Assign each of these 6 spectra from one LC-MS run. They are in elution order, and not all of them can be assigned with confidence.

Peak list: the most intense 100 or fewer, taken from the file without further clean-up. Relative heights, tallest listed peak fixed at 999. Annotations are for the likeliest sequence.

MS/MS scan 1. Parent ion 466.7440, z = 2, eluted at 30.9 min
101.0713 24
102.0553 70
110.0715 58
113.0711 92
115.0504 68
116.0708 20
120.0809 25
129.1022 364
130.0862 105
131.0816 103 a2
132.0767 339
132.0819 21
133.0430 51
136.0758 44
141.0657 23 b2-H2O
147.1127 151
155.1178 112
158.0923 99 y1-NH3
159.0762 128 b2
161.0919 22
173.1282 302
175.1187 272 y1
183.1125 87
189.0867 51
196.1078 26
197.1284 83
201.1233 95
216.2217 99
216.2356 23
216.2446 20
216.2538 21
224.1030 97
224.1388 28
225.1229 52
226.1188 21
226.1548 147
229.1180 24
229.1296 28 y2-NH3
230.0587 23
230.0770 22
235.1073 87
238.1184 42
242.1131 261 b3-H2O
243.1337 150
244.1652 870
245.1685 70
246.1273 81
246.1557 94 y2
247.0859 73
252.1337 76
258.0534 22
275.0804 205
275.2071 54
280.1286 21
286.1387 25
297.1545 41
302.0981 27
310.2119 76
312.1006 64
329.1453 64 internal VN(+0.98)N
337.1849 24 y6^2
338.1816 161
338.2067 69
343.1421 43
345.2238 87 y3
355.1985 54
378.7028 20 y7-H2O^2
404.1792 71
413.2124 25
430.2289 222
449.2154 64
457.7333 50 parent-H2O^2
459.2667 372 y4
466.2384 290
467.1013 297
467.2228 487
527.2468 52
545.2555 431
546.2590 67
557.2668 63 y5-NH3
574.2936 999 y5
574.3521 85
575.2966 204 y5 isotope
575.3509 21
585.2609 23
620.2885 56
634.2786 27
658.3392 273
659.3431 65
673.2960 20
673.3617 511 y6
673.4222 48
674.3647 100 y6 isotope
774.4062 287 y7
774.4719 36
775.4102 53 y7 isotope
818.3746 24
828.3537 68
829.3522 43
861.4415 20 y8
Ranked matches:
1. ASTVN(+0.98)NVAR (confidence 0.98)

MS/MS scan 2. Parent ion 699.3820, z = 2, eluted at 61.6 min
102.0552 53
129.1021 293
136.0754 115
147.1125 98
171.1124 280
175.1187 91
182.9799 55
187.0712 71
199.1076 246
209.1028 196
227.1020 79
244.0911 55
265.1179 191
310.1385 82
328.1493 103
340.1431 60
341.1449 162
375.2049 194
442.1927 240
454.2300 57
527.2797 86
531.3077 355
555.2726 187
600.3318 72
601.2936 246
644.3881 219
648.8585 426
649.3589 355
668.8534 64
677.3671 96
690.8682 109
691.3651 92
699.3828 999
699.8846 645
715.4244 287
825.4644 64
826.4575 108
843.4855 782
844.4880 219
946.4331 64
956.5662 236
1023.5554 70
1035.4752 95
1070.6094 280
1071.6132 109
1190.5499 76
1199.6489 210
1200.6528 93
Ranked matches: unidentified

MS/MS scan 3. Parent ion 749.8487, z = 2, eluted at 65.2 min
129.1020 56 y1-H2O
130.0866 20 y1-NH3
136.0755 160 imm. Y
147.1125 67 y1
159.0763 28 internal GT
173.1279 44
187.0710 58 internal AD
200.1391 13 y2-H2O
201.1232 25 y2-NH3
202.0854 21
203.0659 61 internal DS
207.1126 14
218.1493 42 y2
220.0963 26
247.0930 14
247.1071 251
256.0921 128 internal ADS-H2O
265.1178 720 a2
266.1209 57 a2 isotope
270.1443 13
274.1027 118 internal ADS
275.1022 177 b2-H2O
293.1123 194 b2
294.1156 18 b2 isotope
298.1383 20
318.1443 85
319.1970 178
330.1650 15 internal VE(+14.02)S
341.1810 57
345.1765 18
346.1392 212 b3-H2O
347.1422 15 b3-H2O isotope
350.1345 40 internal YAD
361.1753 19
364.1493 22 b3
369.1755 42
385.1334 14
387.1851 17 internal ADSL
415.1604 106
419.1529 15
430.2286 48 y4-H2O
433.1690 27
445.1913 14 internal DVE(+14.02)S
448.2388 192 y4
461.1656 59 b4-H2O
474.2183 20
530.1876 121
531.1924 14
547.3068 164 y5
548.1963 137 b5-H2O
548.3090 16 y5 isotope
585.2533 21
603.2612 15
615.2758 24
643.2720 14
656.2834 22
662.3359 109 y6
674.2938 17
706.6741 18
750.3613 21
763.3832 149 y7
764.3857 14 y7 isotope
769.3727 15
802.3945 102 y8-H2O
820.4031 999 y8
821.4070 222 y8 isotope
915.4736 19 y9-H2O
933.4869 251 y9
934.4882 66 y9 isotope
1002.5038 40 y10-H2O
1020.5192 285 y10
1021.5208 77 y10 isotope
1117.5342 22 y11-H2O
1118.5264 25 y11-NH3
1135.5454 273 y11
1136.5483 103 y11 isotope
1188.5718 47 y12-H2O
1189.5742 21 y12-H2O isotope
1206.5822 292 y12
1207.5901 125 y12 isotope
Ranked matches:
1. EYADSLGTDVE(+14.02)SAK (confidence 0.45)
2. another sequence or form (confidence 0.55)

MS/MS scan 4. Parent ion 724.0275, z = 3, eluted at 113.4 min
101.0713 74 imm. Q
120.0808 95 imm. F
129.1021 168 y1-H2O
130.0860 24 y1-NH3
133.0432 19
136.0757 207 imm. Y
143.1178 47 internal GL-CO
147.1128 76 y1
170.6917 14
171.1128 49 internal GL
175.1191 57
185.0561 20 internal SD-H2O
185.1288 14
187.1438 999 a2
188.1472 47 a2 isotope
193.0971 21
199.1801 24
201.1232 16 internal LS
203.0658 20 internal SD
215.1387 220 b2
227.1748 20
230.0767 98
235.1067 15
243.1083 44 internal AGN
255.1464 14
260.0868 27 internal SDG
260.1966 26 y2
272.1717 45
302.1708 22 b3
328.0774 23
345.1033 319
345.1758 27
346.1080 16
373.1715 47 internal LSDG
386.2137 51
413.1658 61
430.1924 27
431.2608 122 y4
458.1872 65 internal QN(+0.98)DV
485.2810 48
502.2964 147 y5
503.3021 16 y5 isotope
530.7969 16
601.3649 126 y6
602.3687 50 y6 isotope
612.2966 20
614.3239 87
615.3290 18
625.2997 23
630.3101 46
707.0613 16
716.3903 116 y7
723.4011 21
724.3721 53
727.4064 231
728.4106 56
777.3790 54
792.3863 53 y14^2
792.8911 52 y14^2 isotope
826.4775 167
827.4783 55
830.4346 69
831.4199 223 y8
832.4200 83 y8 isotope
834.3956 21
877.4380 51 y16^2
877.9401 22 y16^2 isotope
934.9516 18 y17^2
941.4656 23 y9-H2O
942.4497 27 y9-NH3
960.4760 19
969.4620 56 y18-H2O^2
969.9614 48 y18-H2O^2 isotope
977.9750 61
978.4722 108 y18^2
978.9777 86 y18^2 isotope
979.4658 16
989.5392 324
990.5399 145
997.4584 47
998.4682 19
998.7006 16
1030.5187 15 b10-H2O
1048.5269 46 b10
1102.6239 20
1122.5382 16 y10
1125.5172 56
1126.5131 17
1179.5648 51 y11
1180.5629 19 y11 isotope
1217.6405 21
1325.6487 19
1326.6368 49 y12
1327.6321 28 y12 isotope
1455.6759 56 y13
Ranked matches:
1. TLSDGLKEFGYQN(+0.98)DVAGNIK (confidence 0.90)
2. TLSDGLKEFGYQ(+0.98)NDVAGNIK (confidence 0.10)

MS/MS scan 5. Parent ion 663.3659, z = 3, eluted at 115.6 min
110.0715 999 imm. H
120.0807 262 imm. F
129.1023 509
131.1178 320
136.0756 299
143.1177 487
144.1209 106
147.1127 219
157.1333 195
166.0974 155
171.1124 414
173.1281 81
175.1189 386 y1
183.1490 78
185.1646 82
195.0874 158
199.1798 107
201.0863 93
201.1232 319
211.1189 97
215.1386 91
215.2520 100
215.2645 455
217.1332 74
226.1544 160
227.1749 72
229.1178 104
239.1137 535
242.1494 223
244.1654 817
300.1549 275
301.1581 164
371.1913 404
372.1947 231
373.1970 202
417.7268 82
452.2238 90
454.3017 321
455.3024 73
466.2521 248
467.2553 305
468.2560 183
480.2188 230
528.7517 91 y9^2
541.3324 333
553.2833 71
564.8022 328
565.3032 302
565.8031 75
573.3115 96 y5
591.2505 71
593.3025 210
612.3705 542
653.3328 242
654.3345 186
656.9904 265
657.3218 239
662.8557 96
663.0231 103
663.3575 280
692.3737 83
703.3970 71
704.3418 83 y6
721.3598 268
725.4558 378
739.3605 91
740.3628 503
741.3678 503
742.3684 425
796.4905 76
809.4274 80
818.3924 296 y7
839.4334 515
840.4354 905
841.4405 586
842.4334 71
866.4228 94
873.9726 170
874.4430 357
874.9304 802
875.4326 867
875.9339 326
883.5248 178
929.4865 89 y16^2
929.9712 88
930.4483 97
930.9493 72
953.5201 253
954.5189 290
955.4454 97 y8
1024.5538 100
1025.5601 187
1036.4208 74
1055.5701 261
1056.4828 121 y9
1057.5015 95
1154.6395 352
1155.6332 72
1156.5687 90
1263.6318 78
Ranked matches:
1. KDFTILIVTHNMQQAAR as its M+2 isotope (confidence 0.75)
2. another sequence or form (confidence 0.25)

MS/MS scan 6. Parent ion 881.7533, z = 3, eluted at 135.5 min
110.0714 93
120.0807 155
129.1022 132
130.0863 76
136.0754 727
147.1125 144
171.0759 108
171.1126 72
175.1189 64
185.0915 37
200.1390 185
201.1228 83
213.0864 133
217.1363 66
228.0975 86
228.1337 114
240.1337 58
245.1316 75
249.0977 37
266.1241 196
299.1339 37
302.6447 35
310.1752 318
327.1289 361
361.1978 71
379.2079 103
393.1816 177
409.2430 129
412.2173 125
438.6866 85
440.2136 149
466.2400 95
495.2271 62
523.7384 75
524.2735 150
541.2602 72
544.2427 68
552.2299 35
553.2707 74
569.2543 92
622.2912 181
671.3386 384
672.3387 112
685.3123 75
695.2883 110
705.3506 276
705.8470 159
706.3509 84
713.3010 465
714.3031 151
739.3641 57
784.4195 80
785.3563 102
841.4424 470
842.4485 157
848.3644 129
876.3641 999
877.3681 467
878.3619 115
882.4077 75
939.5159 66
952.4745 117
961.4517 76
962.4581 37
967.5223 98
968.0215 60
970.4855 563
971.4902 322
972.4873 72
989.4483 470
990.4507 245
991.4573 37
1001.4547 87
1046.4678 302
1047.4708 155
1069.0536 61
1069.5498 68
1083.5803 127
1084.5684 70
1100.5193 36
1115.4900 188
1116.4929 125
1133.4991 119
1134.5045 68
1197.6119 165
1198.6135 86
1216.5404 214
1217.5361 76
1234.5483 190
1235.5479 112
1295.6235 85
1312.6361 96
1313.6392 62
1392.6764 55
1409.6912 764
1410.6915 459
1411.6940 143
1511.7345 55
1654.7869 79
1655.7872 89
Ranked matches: unassigned

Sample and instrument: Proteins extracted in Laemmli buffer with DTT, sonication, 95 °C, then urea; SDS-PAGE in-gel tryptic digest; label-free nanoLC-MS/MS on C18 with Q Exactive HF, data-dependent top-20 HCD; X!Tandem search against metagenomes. Conditions of this sample: organism: microbial mat metagenome (Epsilon- and Gammaproteobacteria); material: filamentous microbial biofilm; setting: shallow-water marine gas vent, about 3 m depth; extract: total protein, Laemmli buffer and urea, in-gel trypsin digest; method: label-free nanoLC-MS/MS, C18, Q Exactive HF, data-dependent acquisition. The proteins had been digested by trypsin.